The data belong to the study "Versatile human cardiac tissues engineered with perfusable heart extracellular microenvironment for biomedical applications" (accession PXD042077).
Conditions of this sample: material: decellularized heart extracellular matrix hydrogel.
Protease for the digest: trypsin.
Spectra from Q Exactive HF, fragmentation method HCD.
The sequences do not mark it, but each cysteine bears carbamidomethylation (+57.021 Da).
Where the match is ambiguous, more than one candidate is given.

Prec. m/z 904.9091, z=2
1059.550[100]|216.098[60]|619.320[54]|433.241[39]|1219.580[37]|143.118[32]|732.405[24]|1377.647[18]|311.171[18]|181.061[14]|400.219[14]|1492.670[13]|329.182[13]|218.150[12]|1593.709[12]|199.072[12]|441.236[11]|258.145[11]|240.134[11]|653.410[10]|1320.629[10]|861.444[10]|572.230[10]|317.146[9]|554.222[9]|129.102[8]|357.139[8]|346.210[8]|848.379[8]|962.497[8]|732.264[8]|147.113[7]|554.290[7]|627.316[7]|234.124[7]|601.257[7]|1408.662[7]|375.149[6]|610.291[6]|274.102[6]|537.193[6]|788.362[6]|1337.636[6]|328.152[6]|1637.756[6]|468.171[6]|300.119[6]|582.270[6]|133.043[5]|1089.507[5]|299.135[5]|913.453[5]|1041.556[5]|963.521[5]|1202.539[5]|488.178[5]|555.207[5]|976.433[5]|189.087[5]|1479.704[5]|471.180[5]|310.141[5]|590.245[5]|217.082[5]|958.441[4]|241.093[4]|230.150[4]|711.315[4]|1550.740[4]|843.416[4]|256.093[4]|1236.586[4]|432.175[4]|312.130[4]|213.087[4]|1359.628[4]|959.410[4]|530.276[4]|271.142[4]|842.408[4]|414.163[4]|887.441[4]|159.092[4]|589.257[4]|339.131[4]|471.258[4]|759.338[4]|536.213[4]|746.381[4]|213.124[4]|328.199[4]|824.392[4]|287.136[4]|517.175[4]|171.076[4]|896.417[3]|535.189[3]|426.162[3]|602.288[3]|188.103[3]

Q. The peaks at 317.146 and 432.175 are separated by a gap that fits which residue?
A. The interval measures 115.029 and matches aspartate (D), residue mass 115.027.

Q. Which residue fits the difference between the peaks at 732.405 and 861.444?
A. It works out to 129.039, which fits glutamate (E) (residue mass 129.043).

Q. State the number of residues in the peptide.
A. Peptide length = 16 residues.

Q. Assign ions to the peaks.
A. 129.102 is y1-H2O | 133.043 is Imm-C(cam) | 147.113 is y1 | 159.092 is Imm-W | 188.103 is a2 | 189.087 is TD-CO internal | 199.072 is b2-NH3 | 216.098 is b2 | 217.082 is TD internal | 218.150 is y2 | 256.093 is TDG-H2O internal | 274.102 is TDG internal | 287.136 is SQA internal | 299.135 is b3-H2O | 300.119 is b3-NH3 | 310.141 is PTE-H2O internal | 317.146 is b3 | 328.152 is PTE internal | 328.199 is y3-H2O | 329.182 is y3-NH3 | 346.210 is y3 | 375.149 is TDGT internal | 414.163 is b4-H2O | 432.175 is b4 | 433.241 is y4 | 441.236 is PTEI internal | 471.180 is b5-H2O | 488.178 is CPTE internal | 530.276 is y9++ | 572.230 is b6-H2O | 590.245 is b6 | 602.288 is y5-NH3 | 610.291 is y10++ | 619.320 is y5 | 627.316 is PTEIW internal | 732.264 is b7-H2O | 732.405 is y6 | 788.362 is y14-H2O++ | 861.444 is y7 | 962.497 is y8 | 1059.550 is y9 | 1219.580 is y10 | 1320.629 is y11 | 1359.628 is y12-H2O | 1377.647 is y12 | 1492.670 is y13 | 1593.709 is y14

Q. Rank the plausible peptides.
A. SQTDGTCPTEIWSQAK
How sure: 99%

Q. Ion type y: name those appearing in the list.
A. y1, y2, y3, y4, y5, y6, y7, y8, y9, y10, y11, y12, y13 and y14.

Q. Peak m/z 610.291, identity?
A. Ion: y10++. m/z: 610.291. Corresponds to the last 10 residues (CPTEIWSQAK), charge 2+.

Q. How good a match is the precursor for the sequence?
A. Against the calculated m/z of 904.9096, the error is -0.6 ppm.